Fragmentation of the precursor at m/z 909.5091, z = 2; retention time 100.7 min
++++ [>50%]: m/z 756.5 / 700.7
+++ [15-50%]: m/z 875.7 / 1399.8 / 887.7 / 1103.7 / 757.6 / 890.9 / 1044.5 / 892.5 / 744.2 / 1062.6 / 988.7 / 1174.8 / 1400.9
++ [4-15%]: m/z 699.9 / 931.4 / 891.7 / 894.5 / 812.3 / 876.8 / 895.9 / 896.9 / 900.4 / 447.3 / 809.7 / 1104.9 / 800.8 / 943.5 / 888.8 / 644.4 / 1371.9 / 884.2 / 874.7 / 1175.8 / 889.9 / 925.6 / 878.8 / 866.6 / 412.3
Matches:
  ISMSPQADILPVINSVK(+6) (fairly confident)
Elemental formula: C74[13C]6H138N20O25S
Species: Saccharomyces cerevisiae
Residues the ladder does not order: I1-S2, P5-Q6, L10-K17
Explained peaks: y13^2+ = 700.7 | y8 = 875.7 | y13 = 1399.8 | y10 = 1103.7 | y14^2+ = 744.2 | y9 = 988.7 | y11 = 1174.8 | y13 13C = 1400.9 | y8 13C = 876.8 | parent-18^2+ = 900.4 | y15^2+ = 809.7 | y10 13C = 1104.9 | b9 = 943.5 | b6 = 644.4 | y11 13C = 1175.8 | b9-18 = 925.6

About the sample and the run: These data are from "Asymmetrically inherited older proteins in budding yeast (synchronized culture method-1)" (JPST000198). The sample derives from Saccharomyces cerevisiae. The study looks for older proteins that are asymmetrically kept by budding yeast mother cells during division. Cells were synchronized in G1 with alpha-factor mating pheromone, then grown through one cycle while newly made proteins were labelled with a stable isotope amino acid. Mother and daughter cells were then separated and analysed in three datasets, each split into fractions. The sample: material: daughter cells; treatment: alpha-factor synchronization; time: one cell cycle after G1 release; fraction: fraction 11. Digestion enzyme: trypsin. Spectra were acquired on LTQ Orbitrap. Low-resolution MS/MS; allow 0.5 m/z on fragment masses.